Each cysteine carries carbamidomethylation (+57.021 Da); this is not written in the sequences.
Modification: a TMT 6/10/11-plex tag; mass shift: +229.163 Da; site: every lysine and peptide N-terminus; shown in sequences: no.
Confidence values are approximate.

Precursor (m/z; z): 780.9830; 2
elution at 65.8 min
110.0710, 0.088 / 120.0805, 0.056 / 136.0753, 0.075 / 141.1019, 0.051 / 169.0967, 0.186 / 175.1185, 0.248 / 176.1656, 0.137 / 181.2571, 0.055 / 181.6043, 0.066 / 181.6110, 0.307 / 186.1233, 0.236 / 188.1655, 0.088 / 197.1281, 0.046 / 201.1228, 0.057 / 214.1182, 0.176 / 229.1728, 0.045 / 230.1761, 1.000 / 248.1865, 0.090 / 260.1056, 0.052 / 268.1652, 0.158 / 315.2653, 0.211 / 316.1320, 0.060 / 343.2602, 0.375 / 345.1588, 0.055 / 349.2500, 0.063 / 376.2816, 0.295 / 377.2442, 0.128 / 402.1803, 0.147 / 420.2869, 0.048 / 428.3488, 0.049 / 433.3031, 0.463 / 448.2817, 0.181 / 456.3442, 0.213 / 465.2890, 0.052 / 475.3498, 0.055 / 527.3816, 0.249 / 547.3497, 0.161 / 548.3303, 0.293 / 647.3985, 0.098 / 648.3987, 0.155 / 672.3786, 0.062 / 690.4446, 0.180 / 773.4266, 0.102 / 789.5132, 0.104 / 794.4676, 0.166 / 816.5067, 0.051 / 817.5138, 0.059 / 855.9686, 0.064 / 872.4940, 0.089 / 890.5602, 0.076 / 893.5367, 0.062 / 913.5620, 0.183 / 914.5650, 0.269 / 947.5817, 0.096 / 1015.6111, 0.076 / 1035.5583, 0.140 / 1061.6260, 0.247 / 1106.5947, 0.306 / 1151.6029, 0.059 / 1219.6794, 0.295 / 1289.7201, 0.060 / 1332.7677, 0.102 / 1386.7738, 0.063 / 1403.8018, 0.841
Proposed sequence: FAVTPPELTK
Assignment confidence: firm
Other candidates: none close
Chemical formula: C68[13C]8H123N13[15N]2O19; Calculated mass: 1559.9329 Da; Precursor error: +11.9 ppm; Organism: Escherichia coli; Measured neutral mass: 1559.951 Da; Peptide ends: one end was not made by the enzyme
Assigned peaks:
120.0805: F immonium
349.2500: a1
376.2816: y1
377.2442: b1
420.2869: a2
448.2817: b2
547.3497: b3
548.3303: y8-H2O++
648.3987: b4
816.5067: y5
913.5620: y6

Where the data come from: The sample was sourced from Escherichia coli. The study tests how a high-abundance recombinant protein (BSA) interferes with quantification of E. coli host cell proteins in TMT-multiplexed carrier-proteome experiments. It compares MS2 and MS3 (SPS with real-time search) acquisition methods and introduces an interference detection channel to flag co-isolation and co-fragmentation. The sample: strain: DH5-alpha; material: cell lysate digest; medium: LB broth. Peptides were produced with trypsin as the protease. MS instrument: Orbitrap Fusion | fragmentation: HCD.